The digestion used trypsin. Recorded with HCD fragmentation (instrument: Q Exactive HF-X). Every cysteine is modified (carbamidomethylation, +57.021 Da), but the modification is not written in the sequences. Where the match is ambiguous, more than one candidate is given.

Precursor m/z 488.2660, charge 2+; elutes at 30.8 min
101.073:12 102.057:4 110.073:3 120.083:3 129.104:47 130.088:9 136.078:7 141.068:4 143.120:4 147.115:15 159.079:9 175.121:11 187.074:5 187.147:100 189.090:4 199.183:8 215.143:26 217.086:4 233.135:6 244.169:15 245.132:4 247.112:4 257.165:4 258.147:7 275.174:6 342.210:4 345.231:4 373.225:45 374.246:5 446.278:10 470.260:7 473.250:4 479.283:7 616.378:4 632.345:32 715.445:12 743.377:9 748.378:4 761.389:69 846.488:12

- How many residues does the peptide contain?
  A total of 9 residues.

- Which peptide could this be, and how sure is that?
  TLEGETAVR, very strong, 99%

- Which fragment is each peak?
  187.147: a2+, 761.389: y7+, 632.345: y6+, 215.143: b2+, 175.121: y1+, 446.278: y4+, 159.079: int(EG-CO), 743.377: y7-H2O+, 187.074: int(EG), 257.165: y2-NH3+, 345.231: y3+, 102.057: immonium E
Probably co-isolated: KMVEIVQK/2 at m/z 487.80, with 147.115: y1+, 275.174: y2+, 374.246: y3+, 616.378: y5+, 715.445: y6+, 846.488: y7+